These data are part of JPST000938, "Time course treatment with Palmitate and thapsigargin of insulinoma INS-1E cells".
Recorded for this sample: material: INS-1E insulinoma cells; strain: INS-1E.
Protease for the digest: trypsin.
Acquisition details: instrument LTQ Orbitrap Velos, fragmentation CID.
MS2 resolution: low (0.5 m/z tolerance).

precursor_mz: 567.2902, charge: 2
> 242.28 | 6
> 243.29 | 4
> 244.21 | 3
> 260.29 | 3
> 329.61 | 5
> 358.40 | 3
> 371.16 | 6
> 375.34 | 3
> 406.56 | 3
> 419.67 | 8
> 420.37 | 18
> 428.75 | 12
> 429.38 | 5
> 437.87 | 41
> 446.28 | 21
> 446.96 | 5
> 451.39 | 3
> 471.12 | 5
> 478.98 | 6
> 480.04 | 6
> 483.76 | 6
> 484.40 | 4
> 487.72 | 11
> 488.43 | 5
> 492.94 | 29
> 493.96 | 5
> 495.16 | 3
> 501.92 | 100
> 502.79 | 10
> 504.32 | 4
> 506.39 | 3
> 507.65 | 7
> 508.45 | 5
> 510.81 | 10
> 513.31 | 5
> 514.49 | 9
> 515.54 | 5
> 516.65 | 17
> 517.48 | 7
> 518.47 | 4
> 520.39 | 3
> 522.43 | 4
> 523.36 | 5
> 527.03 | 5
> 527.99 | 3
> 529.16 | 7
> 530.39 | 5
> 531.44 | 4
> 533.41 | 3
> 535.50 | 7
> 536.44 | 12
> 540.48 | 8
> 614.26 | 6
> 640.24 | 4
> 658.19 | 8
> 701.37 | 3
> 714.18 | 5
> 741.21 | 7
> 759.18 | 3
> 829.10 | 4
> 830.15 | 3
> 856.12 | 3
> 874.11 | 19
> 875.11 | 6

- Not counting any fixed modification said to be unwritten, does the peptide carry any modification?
  Modified: yes (an iTRAQ 8-plex tag on the N-terminus).

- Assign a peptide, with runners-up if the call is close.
  - (+304.21)-DHTTDQL [probable]

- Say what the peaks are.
  y6 714.18 | b1 420.37 | b3 658.19 | b4 759.18 | b5 874.11 | b5^2 437.87 | b6^2 501.92 | b3-H2O 640.24 | b4-H2O 741.21 | b5-H2O^2 428.75 | a2 529.16 | b5+i 875.11

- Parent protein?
  C-terminal-binding protein 1 (Ctbp1, Q9Z2F5, Rattus norvegicus), residues 424 to 430.

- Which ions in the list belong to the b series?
  b1, b3, b4, b5 and b6.